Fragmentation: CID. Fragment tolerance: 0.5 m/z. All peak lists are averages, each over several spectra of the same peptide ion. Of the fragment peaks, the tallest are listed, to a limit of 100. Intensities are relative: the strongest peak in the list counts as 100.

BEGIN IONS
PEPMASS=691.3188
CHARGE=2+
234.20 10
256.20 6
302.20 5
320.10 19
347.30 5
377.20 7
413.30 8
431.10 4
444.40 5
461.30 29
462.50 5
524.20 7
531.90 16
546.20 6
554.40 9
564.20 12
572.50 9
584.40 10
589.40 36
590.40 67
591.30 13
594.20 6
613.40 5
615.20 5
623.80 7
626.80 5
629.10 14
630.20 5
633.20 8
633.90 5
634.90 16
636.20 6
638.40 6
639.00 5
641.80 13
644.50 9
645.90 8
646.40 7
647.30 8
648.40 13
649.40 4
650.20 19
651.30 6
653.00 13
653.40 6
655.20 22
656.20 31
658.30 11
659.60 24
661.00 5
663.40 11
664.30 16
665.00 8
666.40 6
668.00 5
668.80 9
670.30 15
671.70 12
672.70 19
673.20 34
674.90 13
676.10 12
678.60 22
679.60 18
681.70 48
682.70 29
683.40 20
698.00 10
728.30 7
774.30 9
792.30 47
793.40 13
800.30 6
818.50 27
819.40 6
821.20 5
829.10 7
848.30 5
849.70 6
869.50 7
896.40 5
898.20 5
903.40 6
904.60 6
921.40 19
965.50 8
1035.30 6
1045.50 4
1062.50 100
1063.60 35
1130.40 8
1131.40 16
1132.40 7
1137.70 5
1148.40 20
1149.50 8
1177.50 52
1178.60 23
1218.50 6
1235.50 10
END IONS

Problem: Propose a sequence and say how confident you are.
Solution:
#1 GM[Oxidation]DPFEVENLSK (0.99)

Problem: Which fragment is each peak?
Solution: 234.20 [y2] | 302.20 [b3-H2O] | 320.10 [b3] | 347.30 [y3] | 461.30 [y4] | 531.90 [y9++] | 546.20 [b5-H2O] | 564.20 [b5] | 589.40 [y10++] | 590.40 [y5] | 591.30 [y5 isotope] | 774.30 [b7-H2O] | 792.30 [b7] | 793.40 [b7 isotope] | 818.50 [y7] | 819.40 [y7 isotope] | 903.40 [b8-H2O] | 921.40 [b8] | 965.50 [y8] | 1035.30 [b9] | 1045.50 [y9-NH3] | 1062.50 [y9] | 1063.60 [y9 isotope] | 1130.40 [b10-H2O] | 1131.40 [b10-NH3] | 1132.40 [b10-NH3 isotope] | 1148.40 [b10] | 1149.50 [b10 isotope] | 1177.50 [y10] | 1178.60 [y10 isotope] | 1218.50 [b11-NH3] | 1235.50 [b11]